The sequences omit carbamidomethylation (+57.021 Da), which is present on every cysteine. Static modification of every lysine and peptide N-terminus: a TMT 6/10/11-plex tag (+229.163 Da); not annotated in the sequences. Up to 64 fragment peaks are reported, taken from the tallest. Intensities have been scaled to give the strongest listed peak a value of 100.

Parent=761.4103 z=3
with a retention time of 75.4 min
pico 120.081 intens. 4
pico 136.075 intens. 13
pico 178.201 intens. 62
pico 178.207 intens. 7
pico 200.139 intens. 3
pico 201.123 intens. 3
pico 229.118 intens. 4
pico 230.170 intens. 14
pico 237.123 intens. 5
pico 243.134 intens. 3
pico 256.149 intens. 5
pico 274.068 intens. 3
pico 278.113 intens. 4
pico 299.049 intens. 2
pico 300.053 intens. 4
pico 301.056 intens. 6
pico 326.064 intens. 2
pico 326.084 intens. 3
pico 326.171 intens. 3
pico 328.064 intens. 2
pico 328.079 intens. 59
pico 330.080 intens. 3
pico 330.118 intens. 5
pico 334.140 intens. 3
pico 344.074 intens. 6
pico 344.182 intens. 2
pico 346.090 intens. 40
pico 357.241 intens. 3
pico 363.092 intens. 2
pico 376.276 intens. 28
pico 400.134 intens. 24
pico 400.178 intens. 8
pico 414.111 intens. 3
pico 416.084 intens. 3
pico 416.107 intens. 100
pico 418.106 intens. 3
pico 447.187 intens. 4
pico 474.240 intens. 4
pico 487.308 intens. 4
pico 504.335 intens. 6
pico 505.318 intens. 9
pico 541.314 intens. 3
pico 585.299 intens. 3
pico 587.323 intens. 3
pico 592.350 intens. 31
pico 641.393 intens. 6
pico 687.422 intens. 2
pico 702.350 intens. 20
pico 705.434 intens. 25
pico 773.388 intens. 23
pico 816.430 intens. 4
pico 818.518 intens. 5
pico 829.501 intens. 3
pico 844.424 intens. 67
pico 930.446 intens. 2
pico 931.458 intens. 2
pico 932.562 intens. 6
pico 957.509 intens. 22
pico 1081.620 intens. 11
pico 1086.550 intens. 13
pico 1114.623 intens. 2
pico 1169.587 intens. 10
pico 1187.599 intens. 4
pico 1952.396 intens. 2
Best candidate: EDIDAAIETYNLLSEK 99%
Formula: C95[13C]8H166N20[15N]2O35
Calculated monoisotopic mass: 2281.2095 Da
Error: -0.2 ppm
Matched intensity: 42%
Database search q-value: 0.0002
Species: Mus musculus
Order taken from the database: E1-D2
Annotation:
136.075	immonium Y
230.170	whole tag
326.171	IET-H2O internal
344.182	IET internal
376.276	y1
474.240	b2
487.308	y2-H2O
505.318	y2
587.323	b3
592.350	y3
687.422	y4-H2O
702.350	b4
705.434	y4
773.388	b5
816.430	a6
818.518	y5
844.424	b6
932.562	y6
957.509	b7
1086.550	b8
1169.587	b9-H2O
1187.599	b9

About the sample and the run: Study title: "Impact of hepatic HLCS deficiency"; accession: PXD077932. In terms of species, the sample is from Mus musculus. Sample conditions: run type: fraction series; material: liver; genotype: Hlcs floxed; time: 24 h fasted; tmt mix: eGFP-injected control and iCre-injected Hlcs liver knockout; fraction: 13. The digestion used trypsin. Mass spectrometer: Orbitrap Fusion Lumos. Fragmentation method: HCD.